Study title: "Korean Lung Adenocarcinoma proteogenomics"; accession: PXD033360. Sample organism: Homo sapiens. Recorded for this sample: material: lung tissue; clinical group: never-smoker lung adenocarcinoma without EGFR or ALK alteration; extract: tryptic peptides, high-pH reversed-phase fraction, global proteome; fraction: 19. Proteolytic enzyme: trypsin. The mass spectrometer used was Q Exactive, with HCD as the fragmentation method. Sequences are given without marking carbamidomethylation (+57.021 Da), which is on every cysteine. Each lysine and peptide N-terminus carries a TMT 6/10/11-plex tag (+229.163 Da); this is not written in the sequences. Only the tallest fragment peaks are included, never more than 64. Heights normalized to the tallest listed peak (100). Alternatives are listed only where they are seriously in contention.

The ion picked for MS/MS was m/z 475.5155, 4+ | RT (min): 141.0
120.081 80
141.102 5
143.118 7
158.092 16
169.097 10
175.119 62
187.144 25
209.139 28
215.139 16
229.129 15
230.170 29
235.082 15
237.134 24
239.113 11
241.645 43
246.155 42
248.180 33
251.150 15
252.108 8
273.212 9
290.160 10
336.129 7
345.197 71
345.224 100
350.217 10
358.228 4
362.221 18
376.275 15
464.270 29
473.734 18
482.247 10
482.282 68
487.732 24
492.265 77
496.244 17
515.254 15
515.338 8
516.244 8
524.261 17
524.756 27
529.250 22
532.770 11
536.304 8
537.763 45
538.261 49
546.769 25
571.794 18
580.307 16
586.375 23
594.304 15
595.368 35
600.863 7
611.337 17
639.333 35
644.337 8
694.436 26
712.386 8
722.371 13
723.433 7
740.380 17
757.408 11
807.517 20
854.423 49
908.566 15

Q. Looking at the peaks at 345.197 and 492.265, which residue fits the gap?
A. The observed gap, 147.068, agrees with the residue mass of phenylalanine (F), 147.068.

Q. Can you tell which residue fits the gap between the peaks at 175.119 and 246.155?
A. A residue mass of 71.037, that of alanine (A), matches the observed gap of 71.036.

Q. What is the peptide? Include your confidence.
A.
#1 DFFTNHTLVLHVAR [0.99]

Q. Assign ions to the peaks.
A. y3 at 345.224, F immonium at 120.081, b2 at 492.265, b1 at 345.197, y4 at 482.282, y1 at 175.119, b7-H2O++ iso1 at 538.261, b5 at 854.423, b7-H2O++ at 537.763, y4++ at 241.645, y2 at 246.155, y5 at 595.368, b3 at 639.333, whole tag at 230.170, a2 at 464.270, internal HV-CO at 209.139, y6 at 694.436, internal TL-CO at 187.144, b7++ at 546.769, internal HV at 237.134, b6-NH3++ at 487.732, y7 at 807.517, b4 at 740.380, b6++ at 496.244, a3 at 611.337, internal TL at 215.139, y1-NH3 at 158.092, y2-NH3 at 229.129, internal LH at 251.150, b8-H2O++ at 594.304, y8 at 908.566, b4-H2O at 722.371, internal HT at 239.113, internal VLH at 350.217, internal NH at 252.108, b9-NH3++ at 644.337, a4 at 712.386

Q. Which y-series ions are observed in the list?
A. y1, y2, y3, y4, y5, y6, y7 and y8.

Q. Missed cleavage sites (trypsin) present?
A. Missed sites: 0.

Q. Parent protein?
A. Protein-arginine deiminase type-4 (PADI4, Q9UM07), residues 192 to 205.